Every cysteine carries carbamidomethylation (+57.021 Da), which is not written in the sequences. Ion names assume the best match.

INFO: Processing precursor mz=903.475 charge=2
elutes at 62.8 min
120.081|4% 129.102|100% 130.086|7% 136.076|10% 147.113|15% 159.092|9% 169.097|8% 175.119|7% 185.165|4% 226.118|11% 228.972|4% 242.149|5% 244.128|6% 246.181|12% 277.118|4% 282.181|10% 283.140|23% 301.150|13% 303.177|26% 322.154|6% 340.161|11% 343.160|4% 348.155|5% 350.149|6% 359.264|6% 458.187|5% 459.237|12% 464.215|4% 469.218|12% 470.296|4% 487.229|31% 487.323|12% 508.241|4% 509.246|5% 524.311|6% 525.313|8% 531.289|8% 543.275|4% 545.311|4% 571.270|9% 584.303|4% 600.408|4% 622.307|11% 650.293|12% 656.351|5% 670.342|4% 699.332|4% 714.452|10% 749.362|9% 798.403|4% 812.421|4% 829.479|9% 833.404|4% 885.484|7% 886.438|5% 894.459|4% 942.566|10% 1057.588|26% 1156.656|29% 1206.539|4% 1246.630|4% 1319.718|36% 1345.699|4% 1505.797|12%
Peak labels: 129.102 -> y1-H2O, 130.086 -> y1-NH3, 136.076 -> imm. Y, 147.113 -> y1, 159.092 -> imm. W, 242.149 -> IQ internal, 244.128 -> DK internal, 246.181 -> y2, 283.140 -> b3-H2O, 301.150 -> b3, 322.154 -> WY-CO internal, 343.160 -> LDN internal, 350.149 -> WY internal, 359.264 -> y3, 458.187 -> DLDN internal, 459.237 -> a4, 469.218 -> b4-H2O, 470.296 -> y4-NH3, 487.229 -> b4, 487.323 -> y4, 600.408 -> y5, 650.293 -> b5, 714.452 -> y6, 749.362 -> b6, 829.479 -> y7, 942.566 -> y8, 1057.588 -> y9, 1156.656 -> y10, 1206.539 -> b10, 1319.718 -> y11, 1505.797 -> y12
Rank 1: GDKWYVDLDNIQIVK (firm, 99%)
Modifications: none
Matched intensity: 69%
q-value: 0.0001

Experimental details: Sample details: organism: Metallosphaera javensis; material: whole cells; treatment: none (host monoculture). Cleaved with trypsin. Spectra from Orbitrap Exploris 480, fragmentation method HCD.